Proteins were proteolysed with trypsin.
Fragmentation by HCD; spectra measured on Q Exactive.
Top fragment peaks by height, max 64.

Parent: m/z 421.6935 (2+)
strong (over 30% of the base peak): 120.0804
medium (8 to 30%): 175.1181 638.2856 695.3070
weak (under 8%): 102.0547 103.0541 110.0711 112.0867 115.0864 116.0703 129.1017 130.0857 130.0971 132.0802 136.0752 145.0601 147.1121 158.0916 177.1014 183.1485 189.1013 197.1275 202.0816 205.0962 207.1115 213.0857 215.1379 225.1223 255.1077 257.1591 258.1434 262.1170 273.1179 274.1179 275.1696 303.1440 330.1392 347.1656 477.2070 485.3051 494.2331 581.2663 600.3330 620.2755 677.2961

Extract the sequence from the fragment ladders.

The neutral mass calculated from the precursor m/z 421.6935 and charge 2+ is 841.372 Da.

Series: y; read from: C-terminus; start: water plus a proton (19.018):
y1 175.1181: +156.1003 = R
y3 347.1656: +172.0475 = possibly D + G (order not shown)
y4 494.2331: +147.0675 = F
y5 581.2663: +87.0332 = S
y6 638.2856: +57.0193 = G
y7 695.3070: +57.0214 = G
From the last y ion up to MH+: 147.07 = F

b fragments, read from the N-terminus, starting with one proton (1.007):
b2 205.0962: +204.0889 = possibly F + G (order not shown)
b3 262.1170: +57.0208 = G

Reading, N- to C-terminus: FGGSF(172.0475 Da)R (unresolved stretches are given as masses).

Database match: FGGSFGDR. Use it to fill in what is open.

172.0475 = GD (calculated 172.048)
Its calculated mass is 841.372 Da, and the precursor gives 841.372.

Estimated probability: 99%
Fragment assignments:
F immonium: 120.0804
y7: 695.3070
y6: 638.2856
y1: 175.1181
b2: 205.0962
a2: 177.1014
y3: 347.1656
y4: 494.2331
y1-17: 158.0916
y5: 581.2663
y3-17: 330.1392
y4-17: 477.2070
R-17 immonium: 112.0867
b3: 262.1170
y2-17: 273.1179
GGS internal: 202.0816
GS internal: 145.0601
y6-18: 620.2755
y7-18: 677.2961